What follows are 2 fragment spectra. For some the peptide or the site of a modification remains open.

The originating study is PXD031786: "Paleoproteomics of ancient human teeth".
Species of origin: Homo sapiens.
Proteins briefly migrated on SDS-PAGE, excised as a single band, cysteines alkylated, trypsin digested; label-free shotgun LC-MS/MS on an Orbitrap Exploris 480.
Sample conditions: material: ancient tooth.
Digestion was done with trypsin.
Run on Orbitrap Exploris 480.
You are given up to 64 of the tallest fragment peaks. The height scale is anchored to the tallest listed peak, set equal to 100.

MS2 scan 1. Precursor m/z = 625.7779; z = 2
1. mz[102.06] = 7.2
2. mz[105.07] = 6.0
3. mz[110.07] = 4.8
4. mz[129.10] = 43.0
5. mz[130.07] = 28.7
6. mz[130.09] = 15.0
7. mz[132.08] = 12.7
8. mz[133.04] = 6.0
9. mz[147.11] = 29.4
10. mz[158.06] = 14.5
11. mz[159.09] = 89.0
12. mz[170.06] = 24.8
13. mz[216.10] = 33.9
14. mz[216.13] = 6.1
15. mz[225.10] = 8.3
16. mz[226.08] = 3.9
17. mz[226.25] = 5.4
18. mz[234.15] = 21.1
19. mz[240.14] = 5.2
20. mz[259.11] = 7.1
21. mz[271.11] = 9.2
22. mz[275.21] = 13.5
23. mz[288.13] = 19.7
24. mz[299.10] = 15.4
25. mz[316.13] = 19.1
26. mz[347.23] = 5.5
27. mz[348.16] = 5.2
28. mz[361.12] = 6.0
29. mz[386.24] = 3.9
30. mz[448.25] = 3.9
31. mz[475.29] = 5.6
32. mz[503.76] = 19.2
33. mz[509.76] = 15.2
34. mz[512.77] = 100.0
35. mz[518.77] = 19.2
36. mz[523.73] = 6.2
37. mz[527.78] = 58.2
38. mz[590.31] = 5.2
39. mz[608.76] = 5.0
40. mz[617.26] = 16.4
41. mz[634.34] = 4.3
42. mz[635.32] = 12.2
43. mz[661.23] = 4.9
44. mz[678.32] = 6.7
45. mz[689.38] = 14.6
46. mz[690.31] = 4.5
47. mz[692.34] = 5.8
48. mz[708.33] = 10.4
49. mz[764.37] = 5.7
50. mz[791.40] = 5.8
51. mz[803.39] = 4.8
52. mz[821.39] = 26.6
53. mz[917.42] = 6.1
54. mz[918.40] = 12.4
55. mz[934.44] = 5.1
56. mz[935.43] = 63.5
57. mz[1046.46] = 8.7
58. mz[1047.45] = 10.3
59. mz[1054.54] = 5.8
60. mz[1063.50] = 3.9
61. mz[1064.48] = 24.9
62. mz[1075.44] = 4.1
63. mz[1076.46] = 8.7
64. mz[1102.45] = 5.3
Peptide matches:
1) WENGEC[+57.0215]AQ[+0.9840]KK | 0.98
Bonds covered: 8 of 9 | Protein's organism: Bos taurus | Neutral mass: 1249.541 Da
Peak annotations: imm. E at 102.06 | y1-H2O at 129.10 | y1-NH3 at 130.09 | imm. C(cam) at 133.04 | y1 at 147.11 | imm. W at 159.09 | y2 at 275.21 | a2 at 288.13 | b2 at 316.13 | internal EC[+57.0215]A at 361.12 | y3-H2O at 386.24 | y4 at 475.29 | y9-H2O^2 at 523.73 | precursor-NH3^2 at 617.26 | y5 at 635.32 | y6 at 764.37 | y7-H2O at 803.39 | y7 at 821.39 | y8-H2O at 917.42 | y8-NH3 at 918.40 | y8 at 935.43 | y9-H2O at 1046.46 | y9-NH3 at 1047.45 | y9 at 1064.48

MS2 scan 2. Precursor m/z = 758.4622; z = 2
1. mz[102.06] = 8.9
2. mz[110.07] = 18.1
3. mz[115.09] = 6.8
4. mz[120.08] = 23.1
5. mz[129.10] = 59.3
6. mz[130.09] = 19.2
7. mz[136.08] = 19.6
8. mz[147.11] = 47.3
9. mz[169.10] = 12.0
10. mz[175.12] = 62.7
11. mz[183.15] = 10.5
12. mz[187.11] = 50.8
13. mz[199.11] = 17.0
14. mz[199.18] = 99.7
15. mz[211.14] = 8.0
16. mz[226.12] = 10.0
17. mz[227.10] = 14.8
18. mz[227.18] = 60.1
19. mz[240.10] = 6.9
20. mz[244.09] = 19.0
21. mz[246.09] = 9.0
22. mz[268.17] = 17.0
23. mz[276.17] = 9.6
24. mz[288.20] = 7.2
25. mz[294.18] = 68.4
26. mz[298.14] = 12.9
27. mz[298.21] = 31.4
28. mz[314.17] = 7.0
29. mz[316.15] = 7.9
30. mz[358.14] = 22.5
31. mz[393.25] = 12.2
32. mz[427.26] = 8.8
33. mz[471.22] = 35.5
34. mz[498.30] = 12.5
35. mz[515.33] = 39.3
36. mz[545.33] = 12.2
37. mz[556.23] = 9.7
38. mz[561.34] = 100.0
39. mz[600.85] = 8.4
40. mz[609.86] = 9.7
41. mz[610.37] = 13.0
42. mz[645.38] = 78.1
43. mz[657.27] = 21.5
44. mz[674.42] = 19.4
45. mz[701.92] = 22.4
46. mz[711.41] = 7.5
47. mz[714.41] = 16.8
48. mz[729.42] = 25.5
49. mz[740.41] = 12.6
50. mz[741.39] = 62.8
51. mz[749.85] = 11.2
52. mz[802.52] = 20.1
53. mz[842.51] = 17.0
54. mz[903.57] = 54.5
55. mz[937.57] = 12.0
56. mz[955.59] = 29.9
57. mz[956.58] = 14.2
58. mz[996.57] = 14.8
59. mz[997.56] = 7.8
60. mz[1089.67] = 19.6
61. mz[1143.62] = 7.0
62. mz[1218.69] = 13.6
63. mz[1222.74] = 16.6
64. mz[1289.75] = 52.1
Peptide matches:
1) IIAEK[+58.0055]TKIPAVFK | 0.75
Neutral mass: 1514.910 Da
Peak annotations: imm. E at 102.06 | imm. F at 120.08 | y1-H2O at 129.10 | y1-NH3 at 130.09 | y1 at 147.11 | internal PA at 169.10 | internal IP-CO at 183.15 | a2 at 199.18 | internal IP at 211.14 | b2 at 227.18 | internal PAV at 268.17 | y2-H2O at 276.17 | y2 at 294.18 | internal EK[+58.0055]-H2O at 298.14 | b3 at 298.21 | internal IAE at 314.17 | internal EK[+58.0055] at 316.15 | y3 at 393.25 | b4 at 427.26 | y9^2 at 545.33 | y5 at 561.34 | y10-H2O^2 at 600.85 | y10^2 at 609.86 | y10^2 M+1 at 610.37 | y11^2 at 645.38 | y6 at 674.42 | y12^2 at 701.92 | b6 at 714.41 | y7 at 802.52 | b7 at 842.51 | y8 at 903.57 | b8-H2O at 937.57 | b8 at 955.59 | y9 at 1089.67 | b11 at 1222.74 | y11 at 1289.75